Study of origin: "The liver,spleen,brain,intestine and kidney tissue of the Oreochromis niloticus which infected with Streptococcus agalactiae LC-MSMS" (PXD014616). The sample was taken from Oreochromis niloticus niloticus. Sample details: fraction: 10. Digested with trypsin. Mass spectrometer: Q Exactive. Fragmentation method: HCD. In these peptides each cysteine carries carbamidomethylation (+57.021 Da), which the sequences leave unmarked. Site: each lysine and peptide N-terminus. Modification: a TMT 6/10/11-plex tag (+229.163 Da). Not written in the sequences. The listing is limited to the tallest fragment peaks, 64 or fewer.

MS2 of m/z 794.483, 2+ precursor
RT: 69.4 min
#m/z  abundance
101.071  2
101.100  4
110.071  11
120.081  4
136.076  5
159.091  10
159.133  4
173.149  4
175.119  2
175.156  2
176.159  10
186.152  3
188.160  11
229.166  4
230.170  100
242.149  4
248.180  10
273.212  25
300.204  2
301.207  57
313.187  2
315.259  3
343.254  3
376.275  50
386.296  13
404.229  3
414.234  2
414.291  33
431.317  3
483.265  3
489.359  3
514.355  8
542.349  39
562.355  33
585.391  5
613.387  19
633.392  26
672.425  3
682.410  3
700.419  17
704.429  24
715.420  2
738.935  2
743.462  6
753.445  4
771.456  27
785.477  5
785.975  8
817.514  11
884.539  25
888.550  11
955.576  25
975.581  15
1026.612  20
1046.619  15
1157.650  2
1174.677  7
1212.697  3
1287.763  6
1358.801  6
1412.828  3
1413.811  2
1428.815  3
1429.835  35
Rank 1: ALQASALAAWK
Match confidence: 99%
Modified residues: only the fixed ones | Bond coverage: 10 of 10 | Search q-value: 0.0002 | Protein match: Fructose-bisphosphate aldolase (ALDOB, A0A669CWB8) | Residues: 360-370 | Species: Oreochromis niloticus | Order not fixed by the main ion series: none
Ions assigned:
y1 376.28
y2 562.36
y3 633.39
y4 704.43
y5 817.51
y6 888.55
y7 975.58
y8 1046.62
y9 1174.68
y10 1287.76
b1 301.21
b2 414.29
b3 542.35
b4 613.39
b5 700.42
b6 771.46
b7 884.54
b8 955.58
b9 1026.61
b10 1212.70
y9-NH3 1157.65
b5-H2O 682.41
b6-H2O 753.45
a1 273.21
a2 386.30
a3 514.36
a4 585.39
a5 672.43
a6 743.46
precursor-H2O++ 785.48
precursor-NH3++ 785.98
internal-LQ 242.15
internal-LQA 313.19
Q immonium 101.07
W immonium 159.09
tag ion 230.17